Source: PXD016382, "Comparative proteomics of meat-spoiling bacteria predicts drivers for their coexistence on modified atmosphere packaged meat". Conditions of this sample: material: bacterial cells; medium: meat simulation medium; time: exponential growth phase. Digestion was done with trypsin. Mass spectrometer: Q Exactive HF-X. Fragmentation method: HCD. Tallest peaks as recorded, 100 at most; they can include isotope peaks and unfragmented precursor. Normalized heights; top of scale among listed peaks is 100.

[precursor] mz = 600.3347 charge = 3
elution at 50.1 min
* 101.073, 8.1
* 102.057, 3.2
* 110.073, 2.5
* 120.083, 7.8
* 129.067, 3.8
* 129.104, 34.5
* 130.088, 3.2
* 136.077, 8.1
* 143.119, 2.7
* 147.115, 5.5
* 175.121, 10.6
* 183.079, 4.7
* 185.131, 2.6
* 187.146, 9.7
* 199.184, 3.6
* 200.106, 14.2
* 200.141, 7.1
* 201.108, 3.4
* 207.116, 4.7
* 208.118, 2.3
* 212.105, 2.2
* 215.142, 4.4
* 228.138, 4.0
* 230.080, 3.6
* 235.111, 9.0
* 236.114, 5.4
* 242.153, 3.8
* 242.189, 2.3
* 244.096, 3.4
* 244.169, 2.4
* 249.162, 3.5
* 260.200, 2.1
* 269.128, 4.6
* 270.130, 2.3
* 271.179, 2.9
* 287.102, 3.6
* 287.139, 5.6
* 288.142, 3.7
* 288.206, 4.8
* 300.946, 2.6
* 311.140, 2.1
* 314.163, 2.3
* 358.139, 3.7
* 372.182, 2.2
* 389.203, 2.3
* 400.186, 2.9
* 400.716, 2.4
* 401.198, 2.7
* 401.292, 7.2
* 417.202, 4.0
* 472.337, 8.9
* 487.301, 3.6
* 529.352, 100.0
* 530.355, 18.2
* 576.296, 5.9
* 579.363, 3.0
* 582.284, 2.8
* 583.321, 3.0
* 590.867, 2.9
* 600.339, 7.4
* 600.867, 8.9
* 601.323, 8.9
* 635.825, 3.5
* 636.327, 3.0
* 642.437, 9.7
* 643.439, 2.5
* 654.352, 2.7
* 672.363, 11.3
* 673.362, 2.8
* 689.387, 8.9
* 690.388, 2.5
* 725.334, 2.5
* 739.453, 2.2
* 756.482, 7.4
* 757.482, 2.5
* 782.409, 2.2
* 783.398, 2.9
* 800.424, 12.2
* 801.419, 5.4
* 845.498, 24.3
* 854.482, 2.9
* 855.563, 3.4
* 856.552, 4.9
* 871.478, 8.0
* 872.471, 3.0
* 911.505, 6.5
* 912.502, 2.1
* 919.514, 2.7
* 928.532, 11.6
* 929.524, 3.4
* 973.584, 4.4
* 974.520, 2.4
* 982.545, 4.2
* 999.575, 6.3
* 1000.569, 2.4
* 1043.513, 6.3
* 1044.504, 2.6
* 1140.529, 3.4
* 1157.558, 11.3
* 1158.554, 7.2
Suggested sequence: KTLEEAQAGDNIGALLR
Confidence: 99%
Calculated mass: 1797.9585 Da
Error: +13.2 ppm
Backbone bonds with an ion: 9 of 16
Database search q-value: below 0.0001
Observed mass: 1797.982 Da
Residues whose order the peaks leave open: K1-A6, G9-D10, G13-A14
Interpreted peaks: 175.121 is y1, 288.206 is y2, 401.292 is y3, 529.352 is y5, 642.437 is y6, 756.482 is y7, 928.532 is y9, 999.575 is y10, 672.363 is b6, 800.424 is b7, 400.716 is b7++, 1043.513 is b10, 1157.558 is b11, 635.825 is b12++, 271.179 is y2-NH3, 739.453 is y7-NH3, 854.482 is y8-NH3, 911.505 is y9-NH3, 982.545 is y10-NH3, 583.321 is b5-H2O, 654.352 is b6-H2O, 782.409 is b7-H2O, 783.398 is b7-NH3, 1140.529 is b11-NH3, 129.067 is int. AG, 185.131 is int. AL, 187.146 is int. TL-CO, 200.106 is int. AQ, 200.141 is int. NI-CO, 215.142 is int. TL, 228.138 is int. NI, 230.080 is int. DN, 242.153 is int. IGA, 244.096 is int. AGD, 287.102 is int. GDN, 358.139 is int. AGDN, 372.182 is int. LEE, 400.186 is int. EAQA, 101.073 is imm. Q, 102.057 is imm. E, 201.108 is int. AQ 13C, 530.355 is y5 13C, 636.327 is b12++ 13C, 643.439 is y6 13C, 673.362 is b6 13C, 757.482 is y7 13C, 912.502 is y9-NH3 13C, 1158.554 is b11 13C